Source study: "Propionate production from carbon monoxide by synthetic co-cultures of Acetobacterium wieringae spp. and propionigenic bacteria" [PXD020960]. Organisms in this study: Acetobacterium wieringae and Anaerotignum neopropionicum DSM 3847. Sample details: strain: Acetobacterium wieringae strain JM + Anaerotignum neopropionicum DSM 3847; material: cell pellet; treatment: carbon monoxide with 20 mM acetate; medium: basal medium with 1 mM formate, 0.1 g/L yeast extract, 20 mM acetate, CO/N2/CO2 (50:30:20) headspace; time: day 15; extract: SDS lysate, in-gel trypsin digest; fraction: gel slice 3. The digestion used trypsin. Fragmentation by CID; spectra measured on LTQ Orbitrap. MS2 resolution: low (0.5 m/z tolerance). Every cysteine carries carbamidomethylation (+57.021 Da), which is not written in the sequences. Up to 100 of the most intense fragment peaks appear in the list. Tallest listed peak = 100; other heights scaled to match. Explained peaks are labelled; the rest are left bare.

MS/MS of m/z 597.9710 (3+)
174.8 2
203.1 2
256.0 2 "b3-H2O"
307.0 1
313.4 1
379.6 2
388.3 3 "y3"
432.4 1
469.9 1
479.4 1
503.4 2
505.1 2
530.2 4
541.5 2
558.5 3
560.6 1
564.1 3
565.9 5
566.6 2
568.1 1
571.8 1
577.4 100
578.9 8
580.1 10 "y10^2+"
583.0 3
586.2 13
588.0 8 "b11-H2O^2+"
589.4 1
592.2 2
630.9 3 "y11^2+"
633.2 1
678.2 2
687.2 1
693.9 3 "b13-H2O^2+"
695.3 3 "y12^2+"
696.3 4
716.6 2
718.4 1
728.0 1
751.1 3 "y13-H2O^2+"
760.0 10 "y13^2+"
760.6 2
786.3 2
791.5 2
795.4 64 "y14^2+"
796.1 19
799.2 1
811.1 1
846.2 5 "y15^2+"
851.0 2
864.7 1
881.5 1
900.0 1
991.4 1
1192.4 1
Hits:
1. TTAEETTTTKQPDQIK - 99%
Mods: none
Error: +0.8 ppm
Share of listed intensity explained: 35%
Cleavages seen: 7 of 15